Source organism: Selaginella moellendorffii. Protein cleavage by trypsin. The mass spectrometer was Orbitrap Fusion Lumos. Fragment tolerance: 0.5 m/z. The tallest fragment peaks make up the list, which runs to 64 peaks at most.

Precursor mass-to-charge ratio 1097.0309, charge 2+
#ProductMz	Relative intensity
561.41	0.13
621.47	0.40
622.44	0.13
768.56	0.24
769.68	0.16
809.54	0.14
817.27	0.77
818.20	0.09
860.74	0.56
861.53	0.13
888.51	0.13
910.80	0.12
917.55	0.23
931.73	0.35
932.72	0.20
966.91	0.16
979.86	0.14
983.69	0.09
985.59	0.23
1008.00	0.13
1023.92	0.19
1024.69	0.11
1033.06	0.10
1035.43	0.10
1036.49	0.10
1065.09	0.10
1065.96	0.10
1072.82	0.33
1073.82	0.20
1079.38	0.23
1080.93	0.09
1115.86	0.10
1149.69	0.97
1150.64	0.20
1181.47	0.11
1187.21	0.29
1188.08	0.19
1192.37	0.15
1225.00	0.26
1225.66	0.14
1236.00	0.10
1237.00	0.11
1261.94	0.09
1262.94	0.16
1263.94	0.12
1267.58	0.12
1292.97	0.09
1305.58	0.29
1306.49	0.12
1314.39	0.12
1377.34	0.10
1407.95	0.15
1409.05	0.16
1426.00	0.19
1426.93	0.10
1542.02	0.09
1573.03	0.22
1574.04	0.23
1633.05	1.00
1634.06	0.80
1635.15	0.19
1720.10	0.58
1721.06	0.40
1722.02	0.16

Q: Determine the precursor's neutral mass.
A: 2192.047 Da, i.e. (m/z − 1.00728) × 2.

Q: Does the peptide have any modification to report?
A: Yes, the peptide carries oxidation on M10.

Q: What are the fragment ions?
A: y5+ (621.47), y7+ +YF (931.73), y10+ +M(ox)TI (1292.97), y14+ (1633.05), y14++ (817.27), y15+ +S (1720.10), y15++ (860.74), y17++ +IV (966.91), y18++ +N (1023.92), b5+ (561.41), b11+ (1149.69), b12+ +I (1262.94), b13+ +Y (1426.00), b14+ +F (1573.03), y6+ or b8-H2O+ (768.56), y11+ or b13-H2O+ (1407.95), y5+ isotope (622.44), y7+ isotope (932.72), b11+ isotope (1150.64), b12+ isotope (1263.94), b13+ isotope (1426.93), b14+ isotope (1574.04), y14+ isotope (1634.06), y15+ isotope (1721.06)

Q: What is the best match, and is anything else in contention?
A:
  FNIVSPGADM(ox)TIYFPFTEK	0.99